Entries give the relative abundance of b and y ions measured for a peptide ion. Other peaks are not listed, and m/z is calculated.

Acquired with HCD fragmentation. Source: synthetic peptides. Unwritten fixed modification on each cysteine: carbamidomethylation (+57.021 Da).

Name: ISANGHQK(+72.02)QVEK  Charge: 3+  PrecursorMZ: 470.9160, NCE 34
147.113	72	y1
201.123	22	b2
276.155	48	y2
375.224	19	y3
484.762	23	y7++
503.282	12	y4
513.272	28	y8++
570.294	24	y9++
605.812	43	y10++
649.328	100	y11++
703.398	41	y5
708.342	9	b7
831.457	39	y6
968.516	16	y7
1025.537	22	y8

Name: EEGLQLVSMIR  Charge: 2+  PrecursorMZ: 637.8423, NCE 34
175.119	82	y1
259.092	13	b2
288.203	18	y2
316.114	23	b3
506.276	72	y4
605.344	74	y5
718.428	97	y6
846.487	100	y7
959.571	8	y8
1016.592	36	y9

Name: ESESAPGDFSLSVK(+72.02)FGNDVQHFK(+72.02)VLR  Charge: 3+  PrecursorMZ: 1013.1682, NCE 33
175.119	40	y1
217.082	44	b2
288.203	30	y2
346.124	11	b3
387.271	22	y3
433.157	5	b4
436.261	10	y6++
587.388	30	y4
692.870	18	y11++
734.456	39	y5
766.404	23	y12++
866.462	37	y13++
871.515	57	y6
915.997	12	y14++
959.513	29	y15++
999.573	47	y7
1016.055	15	y16++
1059.571	26	y17++
1098.642	45	y8
1133.105	22	y18++
1190.618	7	y19++
1213.669	25	y9
1219.129	11	y20++
1267.656	95	y21++
1327.712	22	y10
1346.690	4	y23++
1384.733	96	y11
1531.802	100	y12
1731.918	70	y13
1830.986	16	y14
1918.018	27	y15

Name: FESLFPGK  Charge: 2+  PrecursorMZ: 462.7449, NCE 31
147.113	12	y1
204.134	12	y2
277.118	22	b2
301.187	100	y3
364.150	5	b3
389.211	1	y7++
448.255	23	y4
561.340	3	y5
648.372	44	y6
777.414	10	y7

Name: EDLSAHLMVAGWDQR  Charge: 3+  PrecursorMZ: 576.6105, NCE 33
175.119	15	y1
245.077	11	b2
302.646	4	y4++
303.178	100	y2
327.148	1	b6++
331.156	1	y5++
358.161	1	b3
366.675	1	y6++
383.690	1	b7++
418.204	31	y3
604.284	18	y4
606.801	5	y10++
642.319	1	y11++
653.289	7	b6
661.305	85	y5
685.835	5	y12++
732.342	78	y6
742.377	4	y13++
766.373	10	b7
799.891	3	y14++
831.411	30	y7
897.413	10	b8
962.451	28	y8
996.482	5	b9
1067.519	1	b10
1075.535	17	y9
1212.594	1	y10

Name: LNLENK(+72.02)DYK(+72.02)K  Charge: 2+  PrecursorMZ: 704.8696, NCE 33
147.113	24	y1
228.134	100	b2
341.218	12	b3
347.229	44	y2
413.221	1	y5++
470.243	1	y6++
470.261	1	b4
510.292	24	y3
584.304	2	b5
591.306	3	y8++
625.319	31	y4
784.420	2	b6
825.435	25	y5
939.478	63	y6
1068.521	60	y7
1181.605	48	y8
1295.648	15	y9

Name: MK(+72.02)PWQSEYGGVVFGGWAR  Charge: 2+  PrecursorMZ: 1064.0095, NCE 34
175.119	100	y1
246.156	9	y2
332.164	46	b2
546.278	20	y5
693.347	38	y6
792.415	33	y7
948.505	16	y9
1005.526	59	y10
1168.590	57	y11
1297.632	27	y12
1384.664	67	y13
1512.723	25	y14
1795.855	25	y16

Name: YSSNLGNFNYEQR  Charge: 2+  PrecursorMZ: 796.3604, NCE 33
175.119	18	y1
251.103	14	b2
303.178	18	y2
432.220	10	y3
452.178	8	b4
565.262	5	b5
595.283	13	y4
709.326	18	y5
856.395	27	y6
970.438	20	y7
1027.459	100	y8
1140.543	22	y9
1254.586	8	y10
1341.618	12	y11
1428.650	4	y12

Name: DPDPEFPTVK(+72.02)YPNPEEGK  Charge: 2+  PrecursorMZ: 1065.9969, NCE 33
147.113	6	y1
204.134	7	y2
213.087	31	b2
328.114	35	b3
333.177	11	y3
425.167	7	b4
554.209	29	b5
559.272	60	y5
701.278	24	b6
715.862	7	y12++
770.368	100	y7
789.396	4	y13++
933.431	44	y8
998.447	4	b9
1133.547	28	y9
1198.563	4	b10
1232.616	11	y10
1333.663	12	y11
1430.716	78	y12
1577.785	9	y13
1803.880	4	y15

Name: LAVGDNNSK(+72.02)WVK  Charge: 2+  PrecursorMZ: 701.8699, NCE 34
147.113	39	y1
185.128	81	b2
246.181	15	y2
284.197	8	b3
341.218	5	b4
432.261	29	y3
570.288	11	b6
579.283	14	b10++
632.377	16	y4
719.409	15	y5
833.452	10	y6
947.495	17	y7
1062.521	19	y8
1119.543	100	y9
1218.611	23	y10
1289.648	9	y11

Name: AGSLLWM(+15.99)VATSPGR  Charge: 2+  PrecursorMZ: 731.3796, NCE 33
129.066	4	b2
175.119	19	y1
216.098	33	b3
232.140	2	y2
329.182	15	b4
329.193	30	y3
416.225	40	y4
442.266	16	b5
510.750	7	y9++
517.273	48	y5
588.310	72	y6
628.345	7	b6
687.378	72	y7
775.381	5	b7
834.414	66	y8
874.449	3	b8
1020.493	100	y9
1133.566	35	b11
1133.577	35	y10

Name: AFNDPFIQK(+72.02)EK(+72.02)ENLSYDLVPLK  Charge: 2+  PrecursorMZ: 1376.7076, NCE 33
147.113	33	y1
219.113	10	b2
260.197	16	y2
357.250	100	y3
448.183	7	b4
456.318	18	y4
692.304	16	b6
805.388	18	b7
934.524	14	y8
1161.651	12	y10
1490.810	9	y12

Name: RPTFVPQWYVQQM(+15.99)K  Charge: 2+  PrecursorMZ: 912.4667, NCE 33
147.113	35	y1
294.148	39	y2
550.265	20	y4
588.303	51	b9++
601.346	100	b5
649.334	20	y5
826.457	45	b7
1012.536	56	b8
1175.600	47	b9
1274.668	74	b10
1402.727	45	b11
1530.785	23	b12